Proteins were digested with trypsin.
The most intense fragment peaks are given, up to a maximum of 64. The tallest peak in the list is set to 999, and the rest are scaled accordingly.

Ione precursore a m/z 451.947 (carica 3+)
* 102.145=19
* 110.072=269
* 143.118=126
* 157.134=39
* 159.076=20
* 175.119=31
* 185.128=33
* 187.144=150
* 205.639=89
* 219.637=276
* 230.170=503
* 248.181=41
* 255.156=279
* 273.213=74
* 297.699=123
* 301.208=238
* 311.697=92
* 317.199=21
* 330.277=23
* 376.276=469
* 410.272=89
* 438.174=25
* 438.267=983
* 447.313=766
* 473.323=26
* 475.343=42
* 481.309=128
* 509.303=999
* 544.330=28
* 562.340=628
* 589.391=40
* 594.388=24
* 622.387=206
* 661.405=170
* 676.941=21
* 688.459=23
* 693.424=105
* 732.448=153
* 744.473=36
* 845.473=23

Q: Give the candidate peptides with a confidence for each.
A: (tmt)-AHALAVDAK(tmt) (99%)

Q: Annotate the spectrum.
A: y1 376.276, y2 447.313, y3 562.340, y4 661.405, y5 732.448, b1 301.208, b2 438.267, b2++ 219.637, b3 509.303, b3++ 255.156, b4 622.387, b4++ 311.697, b5 693.424, y3-H2O 544.330, a1 273.213, a2 410.272, a3 481.309, int AL-CO 157.134, int AL 185.128, immonium H 110.072, intact tag 230.170

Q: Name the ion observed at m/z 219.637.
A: The peak at m/z 219.637 is b2++: the first 2 residues (AH), charge 2+.

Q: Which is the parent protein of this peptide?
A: Focal adhesion kinase 1 (PTK2, Q05397), residues 1024 to 1032.

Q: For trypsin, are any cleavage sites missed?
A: The peptide contains none.